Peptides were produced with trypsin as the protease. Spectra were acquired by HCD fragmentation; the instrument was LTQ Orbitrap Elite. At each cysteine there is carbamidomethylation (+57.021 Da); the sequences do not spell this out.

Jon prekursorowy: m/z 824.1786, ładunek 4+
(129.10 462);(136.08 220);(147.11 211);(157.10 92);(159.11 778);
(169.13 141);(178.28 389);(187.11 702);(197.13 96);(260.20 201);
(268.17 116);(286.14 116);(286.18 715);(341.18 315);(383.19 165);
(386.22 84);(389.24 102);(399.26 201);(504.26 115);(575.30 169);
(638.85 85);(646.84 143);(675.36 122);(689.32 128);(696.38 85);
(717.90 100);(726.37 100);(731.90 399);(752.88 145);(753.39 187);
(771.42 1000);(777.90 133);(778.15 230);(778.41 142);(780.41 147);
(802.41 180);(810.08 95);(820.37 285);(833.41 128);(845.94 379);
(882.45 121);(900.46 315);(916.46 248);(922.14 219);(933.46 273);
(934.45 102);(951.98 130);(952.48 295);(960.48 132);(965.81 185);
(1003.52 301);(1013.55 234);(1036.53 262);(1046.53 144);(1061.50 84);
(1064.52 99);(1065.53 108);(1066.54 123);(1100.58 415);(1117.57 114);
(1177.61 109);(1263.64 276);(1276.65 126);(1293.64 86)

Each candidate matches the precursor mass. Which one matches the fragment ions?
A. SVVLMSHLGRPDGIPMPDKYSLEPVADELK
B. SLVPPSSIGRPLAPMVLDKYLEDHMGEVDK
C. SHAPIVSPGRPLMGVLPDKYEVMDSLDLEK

Pick A, SVVLMSHLGRPDGIPMPDKYSLEPVADELK.

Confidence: secure, 99%
Marked peaks:
y1-H2O+ 129.10
Imm-Y 136.08
y1+ 147.11
a2+ 159.11
internal PV-CO 169.13
b2+ 187.11
internal PV 197.13
y2+ 260.20
b3-H2O+ 268.17
internal DGI 286.14
b3+ 286.18
internal PDK 341.18
internal PDGI 383.19
y7++ 386.22
y3+ 389.24
b4+ 399.26
y4+ 504.26
y5+ 575.30
b12++ 646.84
b13++ 675.36
y12++ 696.38
b14++ 731.90
y7+ 771.42
b15++ 780.41
y14++ 802.41
b16++ 845.94
y8-H2O+ 882.45
y8+ 900.46
y16++ 916.46
y25+++ 922.14
b18++ 951.98
y26+++ 965.81
y27+++ 1003.52
y9+ 1013.55
y28+++ 1036.53
y10+ 1100.58
y11+ 1263.64